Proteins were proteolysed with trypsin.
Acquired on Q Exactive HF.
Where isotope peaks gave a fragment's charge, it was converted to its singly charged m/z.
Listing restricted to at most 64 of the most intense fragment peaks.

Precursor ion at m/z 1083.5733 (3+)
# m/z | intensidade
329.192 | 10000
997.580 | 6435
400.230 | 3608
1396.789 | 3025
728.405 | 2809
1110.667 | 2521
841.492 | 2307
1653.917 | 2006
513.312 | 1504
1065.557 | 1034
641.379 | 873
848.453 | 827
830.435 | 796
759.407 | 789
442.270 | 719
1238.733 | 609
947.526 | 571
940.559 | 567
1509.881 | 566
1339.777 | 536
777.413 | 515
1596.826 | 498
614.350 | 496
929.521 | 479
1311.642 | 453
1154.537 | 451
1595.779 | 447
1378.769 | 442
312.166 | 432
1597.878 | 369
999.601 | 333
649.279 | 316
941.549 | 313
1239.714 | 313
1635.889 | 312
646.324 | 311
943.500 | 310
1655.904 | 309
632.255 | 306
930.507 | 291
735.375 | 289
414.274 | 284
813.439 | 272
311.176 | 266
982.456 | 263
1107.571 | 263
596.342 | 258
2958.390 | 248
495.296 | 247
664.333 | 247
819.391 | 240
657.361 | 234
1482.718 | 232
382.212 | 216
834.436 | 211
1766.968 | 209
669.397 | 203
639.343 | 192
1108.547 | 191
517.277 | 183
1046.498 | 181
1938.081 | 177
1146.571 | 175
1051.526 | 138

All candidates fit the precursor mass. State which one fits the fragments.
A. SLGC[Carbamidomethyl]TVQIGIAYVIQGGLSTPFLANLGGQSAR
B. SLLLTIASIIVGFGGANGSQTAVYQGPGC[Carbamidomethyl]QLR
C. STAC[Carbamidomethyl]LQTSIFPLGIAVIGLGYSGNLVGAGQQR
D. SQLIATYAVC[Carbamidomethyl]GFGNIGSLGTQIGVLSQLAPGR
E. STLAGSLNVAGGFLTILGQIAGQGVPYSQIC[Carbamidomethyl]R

D - SQLIATYAVC[Carbamidomethyl]GFGNIGSLGTQIGVLSQLAPGR.

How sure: 99%
Identified fragments: 311.18: b3-18; 312.17: y3-17; 329.19: y3; 400.23: y4; 414.27: a4; 442.27: b4; 495.30: b5-18; 513.31: b5; 596.34: b6-18; 614.35: b6; 641.38: y6; 728.41: y7; 759.41: b7-18; 777.41: b7; 830.44: b8-18; 841.49: y8; 848.45: b8; 929.52: b9-18; 930.51: b9-17; 940.56: y9; 947.53: b9; 997.58: y10; 1107.57: b10; 1110.67: y11; 1146.57: b11-18; 1238.73: y12; 1311.64: b12; 1339.78: y13; 1378.77: y14-18; 1396.79: y14; 1482.72: b14; 1509.88: y15; 1595.78: b15; 1635.89: y17-18; 1653.92: y17; 1938.08: y20